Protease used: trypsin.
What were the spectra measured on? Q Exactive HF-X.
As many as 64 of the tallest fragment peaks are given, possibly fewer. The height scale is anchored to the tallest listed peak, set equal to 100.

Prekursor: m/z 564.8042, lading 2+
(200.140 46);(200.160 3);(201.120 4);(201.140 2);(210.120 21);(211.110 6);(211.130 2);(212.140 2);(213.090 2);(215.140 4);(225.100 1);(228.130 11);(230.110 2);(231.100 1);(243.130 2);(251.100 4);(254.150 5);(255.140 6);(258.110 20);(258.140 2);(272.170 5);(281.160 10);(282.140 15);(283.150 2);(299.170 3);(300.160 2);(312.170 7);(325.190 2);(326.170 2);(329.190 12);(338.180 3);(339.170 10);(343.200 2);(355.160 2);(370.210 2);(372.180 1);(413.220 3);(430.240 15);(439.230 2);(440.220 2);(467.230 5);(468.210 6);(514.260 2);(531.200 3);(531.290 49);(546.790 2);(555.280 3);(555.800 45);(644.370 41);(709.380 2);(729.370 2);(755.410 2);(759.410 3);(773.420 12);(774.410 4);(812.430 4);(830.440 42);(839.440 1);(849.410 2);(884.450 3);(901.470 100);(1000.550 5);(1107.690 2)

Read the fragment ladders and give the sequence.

The precursor at m/z 564.8042 with charge 2+ has a neutral mass of 1127.594 Da.

y ladder (C-terminus first), start = water + proton (19.018):
y2 272.170: +253.152 = a gap, perhaps P + R
y3 329.190: +57.020 = G
y4 430.240: +101.050 = T
y5 531.290: +101.050 = T
y6 644.370: +113.080 = L/I
y7 773.420: +129.050 = E
y8 830.440: +57.020 = G
y9 901.470: +71.030 = A
y10 1000.550: +99.080 = V
MH+ - last y ion: 128.05 = Q

Here is the b series, read from the N-terminus and starting from a proton (1.007):
b2 228.130: +227.123 = a gap, perhaps A + R, or L/I + N, or Q + V
b3 299.170: +71.040 = A

Together the steps give QVAGELTTG<253.152>, with each open stretch written as its mass. Each L may be isoleucine.

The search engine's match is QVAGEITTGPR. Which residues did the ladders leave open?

- PR: calculated 253.154, observed 253.152
The whole peptide comes to 1127.593 Da, against 1127.594 measured.

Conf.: very strong, 99%
Ion assignments:
- y2, 272.17
- y3, 329.19
- y4, 430.24
- y5, 531.29
- y6, 644.37
- y7, 773.42
- y8, 830.44
- y9, 901.47
- y10, 1000.55
- b2, 228.13
- b3, 299.17
- y3-NH3, 312.17
- y4-NH3, 413.22
- y5-NH3, 514.26
- y7-H2O, 755.41
- y8-H2O, 812.43
- y9-NH3, 884.45
- b2-H2O, 210.12
- b2-NH3, 211.11
- b3-H2O, 281.16
- b3-NH3, 282.14
- b4-H2O, 338.18
- b4-NH3, 339.17
- b5-H2O, 467.23
- b5-NH3, 468.21
- b9-H2O, 839.44
- a2, 200.14
- precursor-H2O(2+), 555.80
- internal IT, 215.14